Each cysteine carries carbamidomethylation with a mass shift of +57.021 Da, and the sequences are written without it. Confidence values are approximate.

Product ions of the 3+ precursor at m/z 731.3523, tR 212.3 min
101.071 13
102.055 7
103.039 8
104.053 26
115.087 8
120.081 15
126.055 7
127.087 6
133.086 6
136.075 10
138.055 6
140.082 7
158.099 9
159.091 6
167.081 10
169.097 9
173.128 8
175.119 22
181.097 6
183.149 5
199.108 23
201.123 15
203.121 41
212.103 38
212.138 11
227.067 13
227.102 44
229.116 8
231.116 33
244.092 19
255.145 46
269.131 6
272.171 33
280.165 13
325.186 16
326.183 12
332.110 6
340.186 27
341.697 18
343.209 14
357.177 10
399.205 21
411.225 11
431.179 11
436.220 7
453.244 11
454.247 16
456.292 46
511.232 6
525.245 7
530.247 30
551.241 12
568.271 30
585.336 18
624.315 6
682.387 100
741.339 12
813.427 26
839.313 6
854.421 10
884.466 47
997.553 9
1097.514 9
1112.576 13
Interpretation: MVVS(+79.97)MPNLQDIAMPELAPR (99%)
Calculated monoisotopic mass: 2191.0241 Da | Intensity explained: 79% | Cleavages seen: 12 of 18 | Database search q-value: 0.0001 | Protein match: DENN domain-containing protein 3 (DENND3, A2RUS2) | Location: 469-487 | Taxon: Homo sapiens | Precursor neutral mass: 2191.035 Da | Stretches of unproven order: M1-V2, V3-N7, L8-Q9
Peak identities:
101.071 13 imm Q
102.055 7 imm E
103.039 8 ?
104.053 26 imm M
115.087 8 ?
120.081 15 ?
126.055 7 ?
127.087 6 ?
133.086 6 ?
136.075 10 ?
138.055 6 ?
140.082 7 ?
158.099 9 ?
159.091 6 ?
167.081 10 ?
169.097 9 int AP
173.128 8 ?
175.119 22 y1
181.097 6 ?
183.149 5 ?
199.108 23 int PE-CO
201.123 15 int DI-CO
203.121 41 a2
212.103 38 int PN
212.138 11 ?
227.067 13 ?
227.102 44 int PE
229.116 8 int DI
231.116 33 b2
244.092 19 int QD
255.145 46 y2-NH3
269.131 6 ?
272.171 33 y2
280.165 13 ?
325.186 16 int PNL
326.183 12 y3-NH3
332.110 6 ?
340.186 27 int PEL
341.697 18 y6++
343.209 14 y3
357.177 10 int LQD
399.205 21 b4-H3PO4
411.225 11 int PELA
431.179 11 ?
436.220 7 ?
453.244 11 int PNLQ
454.247 16 ?
456.292 46 y4
511.232 6 ?
525.245 7 ?
530.247 30 b5-H3PO4
551.241 12 ?
568.271 30 int PNLQD
585.336 18 y5
624.315 6 ?
682.387 100 y6
741.339 12 b7-H3PO4
813.427 26 y7
839.313 6 b7
854.421 10 b8-H3PO4
884.466 47 y8
997.553 9 y9
1097.514 9 b10-H3PO4
1112.576 13 y10

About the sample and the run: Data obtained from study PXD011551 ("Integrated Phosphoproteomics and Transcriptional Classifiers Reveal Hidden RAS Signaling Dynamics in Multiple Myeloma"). Sample species: Homo sapiens. Phosphoproteomics of human multiple myeloma cell lines to study RAS-related signaling. Here two lines, MM.1S and AMO-1, are profiled in three biological replicates each, label-free. Experimental condition: health: multiple myeloma; strain: MM.1S; extract: phosphopeptide enrichment (Fe3+-IMAC). Protein cleavage by trypsin. Setup: Q Exactive Plus, HCD.